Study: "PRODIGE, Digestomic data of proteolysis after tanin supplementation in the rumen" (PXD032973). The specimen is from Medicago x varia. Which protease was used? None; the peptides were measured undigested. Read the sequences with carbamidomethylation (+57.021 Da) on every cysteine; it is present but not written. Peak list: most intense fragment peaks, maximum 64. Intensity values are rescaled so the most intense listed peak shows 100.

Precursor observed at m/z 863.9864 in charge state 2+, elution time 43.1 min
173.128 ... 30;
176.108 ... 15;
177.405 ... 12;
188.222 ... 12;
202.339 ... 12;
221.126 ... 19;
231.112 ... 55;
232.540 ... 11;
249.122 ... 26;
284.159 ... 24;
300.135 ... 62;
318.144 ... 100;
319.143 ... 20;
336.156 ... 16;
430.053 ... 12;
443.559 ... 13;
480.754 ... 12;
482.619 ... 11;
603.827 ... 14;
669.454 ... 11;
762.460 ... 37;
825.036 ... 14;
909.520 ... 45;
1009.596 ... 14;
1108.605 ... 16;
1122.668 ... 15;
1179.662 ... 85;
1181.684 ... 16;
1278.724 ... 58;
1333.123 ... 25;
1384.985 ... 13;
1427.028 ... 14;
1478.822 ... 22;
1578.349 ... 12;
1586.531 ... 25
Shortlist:
#1 FTSIVGNVFGFKALRA | good
Calculated monoisotopic mass: 1725.9566 Da
Intensity explained: 52%
Backbone bonds with an ion: 6 of 15
Order not fixed by the main ion series: F1-T2, G6-V8, G10-A16
Fragment assignments:
173.128 ... 30 (none);
176.108 ... 15 (none);
177.405 ... 12 (none);
188.222 ... 12 (none);
202.339 ... 12 (none);
221.126 ... 19 (a2+);
231.112 ... 55 (b2-H2O+);
232.540 ... 11 (none);
249.122 ... 26 (b2+);
284.159 ... 24 (none);
300.135 ... 62 (none);
318.144 ... 100 (b3-H2O+);
319.143 ... 20 (none);
336.156 ... 16 (b3+);
430.053 ... 12 (none);
443.559 ... 13 (none);
480.754 ... 12 (none);
482.619 ... 11 (none);
603.827 ... 14 (none);
669.454 ... 11 (none);
762.460 ... 37 (y7+);
825.036 ... 14 (none);
909.520 ... 45 (y8+);
1009.596 ... 14 (none);
1108.605 ... 16 (none);
1122.668 ... 15 (none);
1179.662 ... 85 (y11+);
1181.684 ... 16 (none);
1278.724 ... 58 (y12+);
1333.123 ... 25 (none);
1384.985 ... 13 (none);
1427.028 ... 14 (none);
1478.822 ... 22 (y14+);
1578.349 ... 12 (none);
1586.531 ... 25 (none)